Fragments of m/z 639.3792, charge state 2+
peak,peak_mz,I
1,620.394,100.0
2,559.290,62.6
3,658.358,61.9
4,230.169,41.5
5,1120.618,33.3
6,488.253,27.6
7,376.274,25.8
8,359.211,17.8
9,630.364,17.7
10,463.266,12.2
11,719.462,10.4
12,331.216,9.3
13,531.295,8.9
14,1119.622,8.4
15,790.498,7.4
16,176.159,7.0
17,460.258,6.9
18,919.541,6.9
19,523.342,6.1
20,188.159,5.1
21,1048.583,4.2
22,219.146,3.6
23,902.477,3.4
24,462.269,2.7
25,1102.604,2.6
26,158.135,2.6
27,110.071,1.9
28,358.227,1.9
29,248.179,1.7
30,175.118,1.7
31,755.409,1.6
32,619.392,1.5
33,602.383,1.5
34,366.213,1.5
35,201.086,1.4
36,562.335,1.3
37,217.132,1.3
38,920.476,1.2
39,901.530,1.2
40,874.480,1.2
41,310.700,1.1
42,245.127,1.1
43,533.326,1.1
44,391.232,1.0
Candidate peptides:
1. [+229.1629]-EEAVPFK[+229.1629] (99%)
Modifications: a TMT 6/10/11-plex tag on the N-terminus and a TMT 6/10/11-plex tag on K7
Elemental formula: C54[13C]8H98N10[15N]2O16
Calculated monoisotopic mass: 1276.7433 Da
Share of listed intensity explained: 81%
Cleavages seen: 6 of 6
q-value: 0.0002
Protein: Tropomodulin (NEMVEDRAFT_v1g102755, A7S397)
Position in protein: 84-90
Residues whose order the peaks leave open: none
Labelled peaks: y1 (376.274) | y2 (523.342) | y3 (620.394) | y4 (719.462) | y5 (790.498) | y6 (919.541) | b1 (359.211) | b2 (488.253) | b3 (559.290) | b4 (658.358) | b5 (755.409) | b6 (902.477) | y3-H2O (602.383) | y6-H2O (901.530) | a1 (331.216) | a2 (460.258) | a3 (531.295) | a6 (874.480) | prec-H2O^2+ (630.364) | int. EA (201.086) | int. PF-CO (217.132) | int. PF (245.127) | tag ion (230.169)

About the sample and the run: Biological source: Nematostella vectensis. Experimental condition: material: decellularized mesoglea (extracellular matrix). The proteins underwent trypsin digestion. The experiment used Q Exactive as its mass spectrometer.